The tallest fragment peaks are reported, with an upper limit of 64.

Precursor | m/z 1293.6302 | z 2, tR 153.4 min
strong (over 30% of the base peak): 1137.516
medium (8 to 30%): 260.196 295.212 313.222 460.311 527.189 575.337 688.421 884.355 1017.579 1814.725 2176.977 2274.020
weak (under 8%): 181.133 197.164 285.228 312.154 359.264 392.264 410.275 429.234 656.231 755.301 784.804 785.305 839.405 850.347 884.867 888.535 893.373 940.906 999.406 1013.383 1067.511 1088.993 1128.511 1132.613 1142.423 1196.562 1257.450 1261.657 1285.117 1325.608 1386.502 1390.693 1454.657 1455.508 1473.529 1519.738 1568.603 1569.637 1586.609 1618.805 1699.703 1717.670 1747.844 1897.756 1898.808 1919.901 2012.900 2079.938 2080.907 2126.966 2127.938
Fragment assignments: y2 +IK = 260.196, y3 +V = 359.264, y4 +T = 460.311, y5 +D = 575.337, y6 +L = 688.421, y8 +SI = 888.535, y9 +E = 1017.579, y10 +D = 1132.613, y11 +E = 1261.657, y12 +E = 1390.693, y13 +E = 1519.738, y14 +V = 1618.805, y15 +E = 1747.844, y17 +GD = 1919.901, y19 +GC = 2079.938, y20 +P = 2176.977, y20^2 = 1088.993, y21 +P = 2274.020, y21^2 = 1137.516, b3 +KAI = 313.222, b4 +P = 410.275, b9 = 839.405, b11 +EV = 1067.511, b12 +E = 1196.562, b13 +E = 1325.608, b14 +E = 1454.657, b17^2 +DES = 893.373, b18 +I = 1898.808, y21-H2O^2 = 1128.511, b3-H2O = 295.212, b4-H2O = 392.264, b17-NH3^2 = 884.867, b18-H2O^2 = 940.906, a3 = 285.228, parent-NH3^2 = 1285.117, internal SILD = 429.234, internal PPGCGD = 527.189
Possible identities:
1. KAIPPGCGDEVEEEDESILDTVIK - confident
Modified residues: none
Molecular formula: C110H180N26O43S
Monoisotopic mass: 2585.2418 Da
Matched intensity: 72%
Backbone bonds with an ion: 18 of 23
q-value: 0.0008
Neutral mass: 2585.246 Da

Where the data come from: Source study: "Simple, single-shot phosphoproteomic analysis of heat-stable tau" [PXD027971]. Species in the dataset: Macaca mulatta and Rattus norvegicus. Sample details: material: dorsolateral prefrontal cortex; time: 25.3 years of age; age group: aged; extract: heat-stable fraction, total lysate (unenriched). Digestion of the proteins employed trypsin. The spectra were recorded on Q Exactive.